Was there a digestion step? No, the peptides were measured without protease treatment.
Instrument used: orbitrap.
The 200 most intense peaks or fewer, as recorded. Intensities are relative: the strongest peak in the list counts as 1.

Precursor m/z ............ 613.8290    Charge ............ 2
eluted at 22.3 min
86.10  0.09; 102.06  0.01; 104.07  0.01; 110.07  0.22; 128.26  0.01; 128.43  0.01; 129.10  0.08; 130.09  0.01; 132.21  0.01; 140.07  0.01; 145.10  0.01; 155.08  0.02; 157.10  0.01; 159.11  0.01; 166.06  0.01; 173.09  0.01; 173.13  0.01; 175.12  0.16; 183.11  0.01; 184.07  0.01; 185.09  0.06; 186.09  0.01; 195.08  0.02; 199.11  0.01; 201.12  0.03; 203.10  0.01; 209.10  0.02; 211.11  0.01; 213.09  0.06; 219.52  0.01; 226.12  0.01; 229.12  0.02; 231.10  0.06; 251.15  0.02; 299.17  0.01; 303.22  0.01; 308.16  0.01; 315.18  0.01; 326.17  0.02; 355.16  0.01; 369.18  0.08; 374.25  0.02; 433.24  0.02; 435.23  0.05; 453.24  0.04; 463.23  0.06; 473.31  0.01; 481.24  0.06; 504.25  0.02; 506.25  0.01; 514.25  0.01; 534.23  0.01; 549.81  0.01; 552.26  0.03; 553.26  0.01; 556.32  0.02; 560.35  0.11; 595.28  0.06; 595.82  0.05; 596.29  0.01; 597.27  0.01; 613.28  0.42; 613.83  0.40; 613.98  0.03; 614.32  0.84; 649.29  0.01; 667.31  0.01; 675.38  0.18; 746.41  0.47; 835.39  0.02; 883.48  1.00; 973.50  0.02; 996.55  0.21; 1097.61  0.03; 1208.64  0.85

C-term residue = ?
Arginine, R.

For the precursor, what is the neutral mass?
It comes to 1225.643 Da, via (m/z − 1.00728) × 2.

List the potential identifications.
ETIHADSVAKR
Certainty: secure, 99%
Could also be: -

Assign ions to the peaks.
86.10 L/I immonium, 102.06 a1+, 110.07 H immonium, 175.12 y1+, 203.10 a2+, 209.10 HA internal, 213.09 b2-H2O+, 231.10 b2+, 251.15 IH internal, 303.22 y2+, 326.17 b3-H2O+, 374.25 y3+, 433.24 y8-H2O++, 453.24 a4+, 463.23 b4-H2O+, 473.31 y4+, 481.24 b4+, 560.35 y5+, 613.83 precursor++, 649.29 b6-H2O+, 667.31 b6+, 675.38 y6+, 746.41 y7+, 835.39 b8-H2O+, 883.48 y8+, 996.55 y9+, 1097.61 y10+

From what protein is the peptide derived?
Methionine-R-sulfoxide reductase B1 (MSRB1, Q9NZV6), residues 48 to 58.

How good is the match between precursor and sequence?
Theoretical m/z 613.8280; mass error +1.6 ppm.

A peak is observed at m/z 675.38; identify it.
What appears at m/z 675.38 is y6+, namely the last 6 residues (DSVAKR), charge 1+.

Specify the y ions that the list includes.
y1, y2, y3, y4, y5, y6, y7, y8, y9 and y10.